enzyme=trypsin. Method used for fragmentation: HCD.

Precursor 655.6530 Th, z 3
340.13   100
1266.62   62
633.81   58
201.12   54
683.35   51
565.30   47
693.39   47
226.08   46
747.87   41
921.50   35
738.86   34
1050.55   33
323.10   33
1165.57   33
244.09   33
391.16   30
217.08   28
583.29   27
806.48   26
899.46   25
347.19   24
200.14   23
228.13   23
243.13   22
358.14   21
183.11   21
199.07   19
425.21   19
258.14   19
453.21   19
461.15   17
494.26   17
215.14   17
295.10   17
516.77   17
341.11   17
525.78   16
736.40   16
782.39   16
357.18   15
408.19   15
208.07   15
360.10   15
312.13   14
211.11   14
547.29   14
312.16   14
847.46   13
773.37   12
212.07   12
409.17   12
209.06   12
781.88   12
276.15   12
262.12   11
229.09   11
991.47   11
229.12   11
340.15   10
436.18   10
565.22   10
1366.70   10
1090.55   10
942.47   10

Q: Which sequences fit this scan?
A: ENNLEVTDEDIKAFAEK (99%)

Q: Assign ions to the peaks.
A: 276.15 (y2 +EK), 347.19 (y3 +A), 494.26 (y4 +F), 565.30 (y5 +A), 693.39 (y6 +K), 806.48 (y7 +I), 921.50 (y8 +D), 1050.55 (y9 +E), 525.78 (y9²⁺), 1165.57 (y10 +D), 583.29 (y10²⁺), 1266.62 (y11 +T), 633.81 (y11²⁺), 683.35 (y12²⁺ +V), 747.87 (y13²⁺ +E), 244.09 (b2 +EN), 358.14 (b3 +N), 258.14 (y2-H2O), 547.29 (y5-H2O), 516.77 (y9-H2O²⁺), 738.86 (y13-H2O²⁺), 226.08 (b2-H2O), 340.13 (b3-H2O), 341.11 (b3-NH3), 453.21 (b4-H2O), 183.11 (internal-VT-H2O), 199.07 (internal-TD-H2O), 200.14 (internal-KA), 201.12 (internal-VT), 211.11 (internal-EV-H2O), 215.14 (internal-LE-CO), 217.08 (internal-TD), 228.13 (internal-NL), 229.09 (internal-NN), 229.12 (internal-EV), 243.13 (internal-LE), 357.18 (internal-NLE), 360.10 (internal-DED), 461.15 (internal-TDED)

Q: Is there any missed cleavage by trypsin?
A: The chain stayed uncut after K12, which makes 1.

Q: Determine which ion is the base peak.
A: m/z 340.13, ion b3-H2O, the first 3 residues (ENN), charge 1+ after loss of water.

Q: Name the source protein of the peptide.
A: Trigger factor (tig, Q8KB57), residues 354 to 370.